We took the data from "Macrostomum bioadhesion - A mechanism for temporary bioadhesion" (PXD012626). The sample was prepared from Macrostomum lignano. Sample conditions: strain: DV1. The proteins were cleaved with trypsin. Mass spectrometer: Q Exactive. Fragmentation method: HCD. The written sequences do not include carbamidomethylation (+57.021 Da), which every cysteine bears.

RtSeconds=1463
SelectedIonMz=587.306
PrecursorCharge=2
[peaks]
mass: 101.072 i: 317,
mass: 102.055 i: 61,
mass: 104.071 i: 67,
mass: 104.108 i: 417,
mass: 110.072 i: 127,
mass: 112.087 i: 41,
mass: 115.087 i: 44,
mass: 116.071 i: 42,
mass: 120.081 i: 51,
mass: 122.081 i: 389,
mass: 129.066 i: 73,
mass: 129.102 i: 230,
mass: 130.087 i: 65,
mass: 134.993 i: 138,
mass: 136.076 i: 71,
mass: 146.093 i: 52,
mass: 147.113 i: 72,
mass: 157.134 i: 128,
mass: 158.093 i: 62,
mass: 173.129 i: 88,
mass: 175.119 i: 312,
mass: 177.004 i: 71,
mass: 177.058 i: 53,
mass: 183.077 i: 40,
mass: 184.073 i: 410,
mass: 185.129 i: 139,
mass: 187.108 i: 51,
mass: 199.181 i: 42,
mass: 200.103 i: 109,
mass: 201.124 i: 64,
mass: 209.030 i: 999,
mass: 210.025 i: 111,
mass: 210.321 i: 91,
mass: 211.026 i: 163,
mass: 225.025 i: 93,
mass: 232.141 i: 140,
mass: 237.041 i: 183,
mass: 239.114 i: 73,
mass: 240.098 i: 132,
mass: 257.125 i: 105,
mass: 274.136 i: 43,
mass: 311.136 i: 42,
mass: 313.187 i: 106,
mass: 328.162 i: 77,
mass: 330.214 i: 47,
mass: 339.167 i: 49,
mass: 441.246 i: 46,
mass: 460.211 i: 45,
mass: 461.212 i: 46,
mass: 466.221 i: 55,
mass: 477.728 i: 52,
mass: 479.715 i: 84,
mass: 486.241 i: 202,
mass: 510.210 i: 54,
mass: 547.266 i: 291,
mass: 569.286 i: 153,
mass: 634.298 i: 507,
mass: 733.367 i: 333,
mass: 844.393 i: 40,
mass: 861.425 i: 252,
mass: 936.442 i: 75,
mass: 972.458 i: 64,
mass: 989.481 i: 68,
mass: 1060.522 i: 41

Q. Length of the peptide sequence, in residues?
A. Residues: 11.

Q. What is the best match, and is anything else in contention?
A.
- IAQQVSPSGMR	0.99

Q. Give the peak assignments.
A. 175.119 y1, 547.266 y5, 274.136 y5^2, 634.298 y6, 733.367 y7, 861.425 y8, 989.481 y9, 1060.522 y10, 185.129 b2, 313.187 b3, 441.246 b4, 158.093 y1-17, 844.393 y8-17, 972.458 y9-17, 486.241 y9-18^2, 157.134 a2, 328.162 int. AQQ, 101.072 imm Q, 112.087 imm R-17

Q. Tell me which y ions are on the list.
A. y1, y5, y6, y7, y8, y9 and y10.

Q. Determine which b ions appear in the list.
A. b2, b3 and b4.

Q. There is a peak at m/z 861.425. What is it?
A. m/z 861.425 corresponds to y8, i.e. the last 8 residues (QVSPSGMR), charge 1+.